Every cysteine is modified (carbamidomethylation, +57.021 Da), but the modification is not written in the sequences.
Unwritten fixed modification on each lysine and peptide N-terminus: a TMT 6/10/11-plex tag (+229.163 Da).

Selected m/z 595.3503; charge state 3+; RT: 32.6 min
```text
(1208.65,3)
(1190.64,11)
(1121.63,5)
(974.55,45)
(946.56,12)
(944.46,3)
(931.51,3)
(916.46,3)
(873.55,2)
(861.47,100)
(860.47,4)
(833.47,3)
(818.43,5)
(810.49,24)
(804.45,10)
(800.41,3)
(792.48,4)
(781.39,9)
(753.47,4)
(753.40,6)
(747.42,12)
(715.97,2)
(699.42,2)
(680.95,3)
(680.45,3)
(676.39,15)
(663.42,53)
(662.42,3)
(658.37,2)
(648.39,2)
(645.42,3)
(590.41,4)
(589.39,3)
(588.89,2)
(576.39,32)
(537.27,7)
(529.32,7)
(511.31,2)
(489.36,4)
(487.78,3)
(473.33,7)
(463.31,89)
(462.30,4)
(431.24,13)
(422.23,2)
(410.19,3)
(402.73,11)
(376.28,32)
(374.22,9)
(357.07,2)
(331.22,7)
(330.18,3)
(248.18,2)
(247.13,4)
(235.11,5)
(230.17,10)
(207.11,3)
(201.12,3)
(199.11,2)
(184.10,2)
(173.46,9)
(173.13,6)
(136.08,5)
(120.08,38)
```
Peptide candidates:
- TPTFAGGLFSISK 0.99
PTMs: only the fixed ones | Calculated mass: 1783.0286 Da | Precursor error: +0.3 ppm | Matched intensity: 78% | Cleavages seen: 11 of 12 | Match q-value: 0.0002 | Taxon: Homo sapiens | Stretches of unproven order: P2-T3
Peaks accounted for: 861.47 [b7], 463.31 [y2], 663.42 [y4], 974.55 [b8], 120.08 [imm F], 376.28 [y1], 576.39 [y3], 810.49 [y5], 676.39 [b4], 946.56 [a8], 747.42 [b5], 1190.64 [b10-18], 230.17 [whole tag], 804.45 [b6], 529.32 [b3], 331.22 [b1], 173.13 [internal SI-28], 235.11 [internal FS], 1121.63 [b9], 792.48 [y5-18], 207.11 [internal FS-28], 1208.65 [b10], 645.42 [y4-18], 833.47 [a7], 201.12 [internal SI], 658.37 [b4-18], 511.31 [b3-18], 199.11 [internal PT], 648.39 [a4]
Probably mixed in: EGPFGTLVYTIK [z=3] - 489.36 [y2], 590.41 [y3], 753.47 [y4], 818.43 [b6], 931.51 [b7]

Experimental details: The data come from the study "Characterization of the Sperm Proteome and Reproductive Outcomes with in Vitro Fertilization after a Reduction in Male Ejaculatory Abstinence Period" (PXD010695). Source species: Homo sapiens. Sample conditions: material: sperm from semen; clinical group: normal. The peptides result from digestion with trypsin. MS2 spectra: HCD, acquired on Orbitrap Fusion.